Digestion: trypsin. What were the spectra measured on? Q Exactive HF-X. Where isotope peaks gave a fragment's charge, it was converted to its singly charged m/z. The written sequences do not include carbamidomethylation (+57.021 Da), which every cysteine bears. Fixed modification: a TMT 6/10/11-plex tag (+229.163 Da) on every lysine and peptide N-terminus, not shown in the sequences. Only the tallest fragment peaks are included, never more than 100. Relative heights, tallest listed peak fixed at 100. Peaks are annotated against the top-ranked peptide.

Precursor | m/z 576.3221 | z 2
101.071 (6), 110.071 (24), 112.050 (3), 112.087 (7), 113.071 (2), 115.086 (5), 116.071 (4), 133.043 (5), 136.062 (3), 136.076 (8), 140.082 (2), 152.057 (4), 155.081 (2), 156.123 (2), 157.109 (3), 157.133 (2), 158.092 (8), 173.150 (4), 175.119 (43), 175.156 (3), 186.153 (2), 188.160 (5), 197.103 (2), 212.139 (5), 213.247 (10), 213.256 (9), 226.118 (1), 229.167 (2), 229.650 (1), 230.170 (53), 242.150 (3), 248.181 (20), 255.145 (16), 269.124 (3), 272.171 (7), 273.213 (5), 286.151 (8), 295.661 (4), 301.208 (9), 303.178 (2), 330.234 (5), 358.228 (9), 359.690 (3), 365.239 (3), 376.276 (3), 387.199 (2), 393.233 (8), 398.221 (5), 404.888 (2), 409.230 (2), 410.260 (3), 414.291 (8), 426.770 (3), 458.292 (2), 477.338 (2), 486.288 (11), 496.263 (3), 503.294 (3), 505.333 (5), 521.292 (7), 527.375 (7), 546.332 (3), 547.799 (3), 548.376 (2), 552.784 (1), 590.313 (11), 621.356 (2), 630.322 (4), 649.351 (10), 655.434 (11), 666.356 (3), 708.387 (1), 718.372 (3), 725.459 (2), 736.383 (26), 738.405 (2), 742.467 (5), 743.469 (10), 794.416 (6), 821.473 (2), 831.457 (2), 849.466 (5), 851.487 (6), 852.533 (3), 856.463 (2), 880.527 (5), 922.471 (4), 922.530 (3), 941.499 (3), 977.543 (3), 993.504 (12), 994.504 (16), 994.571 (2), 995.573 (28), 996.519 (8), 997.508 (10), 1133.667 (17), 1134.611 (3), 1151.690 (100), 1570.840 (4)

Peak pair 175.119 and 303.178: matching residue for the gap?
For a gap of 128.059, the match is glutamine (Q), with residue mass 128.059.

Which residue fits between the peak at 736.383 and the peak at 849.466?
The gap equals 113.083 and corresponds to leucine or isoleucine (L/I), which has a residue mass of 113.084.

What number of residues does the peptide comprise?
Residues: 7.

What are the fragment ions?
175.119 = y1, 303.178 = y2, 503.294 = y4, 666.356 = y5, 794.416 = y6, 358.228 = b1, 486.288 = b2, 649.351 = b3, 736.383 = b4, 849.466 = b5, 157.109 = y1-H2O, 158.092 = y1-NH3, 286.151 = y2-NH3, 718.372 = b4-H2O, 831.457 = b5-H2O, 330.234 = a1, 458.292 = a2, 621.356 = a3, 708.387 = a4, 821.473 = a5, 101.071 = Imm-Q, 112.087 = Imm-R-NH3, 136.076 = Imm-Y, 230.170 = tag ion

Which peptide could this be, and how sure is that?
QQYSIQR
Certainty: high, 98%

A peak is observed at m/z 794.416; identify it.
m/z 794.416 = y6; the last 6 residues (QYSIQR), charge 1+.

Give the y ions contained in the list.
y1, y2, y4, y5 and y6.